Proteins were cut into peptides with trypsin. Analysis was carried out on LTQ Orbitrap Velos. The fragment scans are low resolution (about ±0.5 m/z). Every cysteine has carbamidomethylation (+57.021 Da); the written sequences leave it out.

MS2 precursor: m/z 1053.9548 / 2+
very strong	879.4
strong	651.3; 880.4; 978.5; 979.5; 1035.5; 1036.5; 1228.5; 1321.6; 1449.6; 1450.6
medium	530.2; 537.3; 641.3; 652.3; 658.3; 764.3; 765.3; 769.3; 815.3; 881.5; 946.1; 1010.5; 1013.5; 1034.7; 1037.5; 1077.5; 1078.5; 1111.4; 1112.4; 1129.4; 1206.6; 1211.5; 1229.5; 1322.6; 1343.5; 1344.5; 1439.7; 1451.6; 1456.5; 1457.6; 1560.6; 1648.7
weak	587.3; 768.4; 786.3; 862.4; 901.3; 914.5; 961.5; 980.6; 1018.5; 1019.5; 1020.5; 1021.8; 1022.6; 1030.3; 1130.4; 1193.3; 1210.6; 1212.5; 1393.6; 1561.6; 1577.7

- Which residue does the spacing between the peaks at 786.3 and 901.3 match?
  Here the gap is 115.0, a match for aspartate (D) with its residue mass of 115.0.

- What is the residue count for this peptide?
  Its length is 19 residues.

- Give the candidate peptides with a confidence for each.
  SEQNAQGADEVVDLNNEM(+15.99)K [99%]

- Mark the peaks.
  b5 at 530.2; y4 at 537.3; b6-NH3 at 641.3; y5 at 651.3; y5 isotope at 652.3; b6 at 658.3; y6 at 764.3; y6 isotope at 765.3; b8-H2O at 768.4; b8-NH3 at 769.3; b8 at 786.3; y7-NH3 at 862.4; y7 at 879.4; y7 isotope at 880.4; b9 at 901.3; y17^2 at 946.1; y8-NH3 at 961.5; y8 at 978.5; y8 isotope at 979.5; y18^2 at 1010.5; b10-NH3 at 1013.5; b10 at 1030.3; y9 at 1077.5; y9 isotope at 1078.5; b11-H2O at 1111.4; b11-NH3 at 1112.4; b11 at 1129.4; b11 isotope at 1130.4; y10 at 1206.6; b12-H2O at 1210.6; b12-NH3 at 1211.5; b12-NH3 isotope at 1212.5; b12 at 1228.5; b12 isotope at 1229.5; y11 at 1321.6; y11 isotope at 1322.6; b13 at 1343.5; b13 isotope at 1344.5; y13 at 1449.6; y13 isotope at 1450.6; y14-NH3 at 1560.6; y14-NH3 isotope at 1561.6; y14 at 1577.7; y15 at 1648.7

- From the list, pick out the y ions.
  y4, y5, y6, y7, y8, y9, y10, y11, y13, y14, y15, y17 and y18.

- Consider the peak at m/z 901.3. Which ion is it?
  The peak at m/z 901.3 is b9: the first 9 residues (SEQNAQGAD), charge 1+.

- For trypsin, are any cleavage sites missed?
  Missed cleavages: none.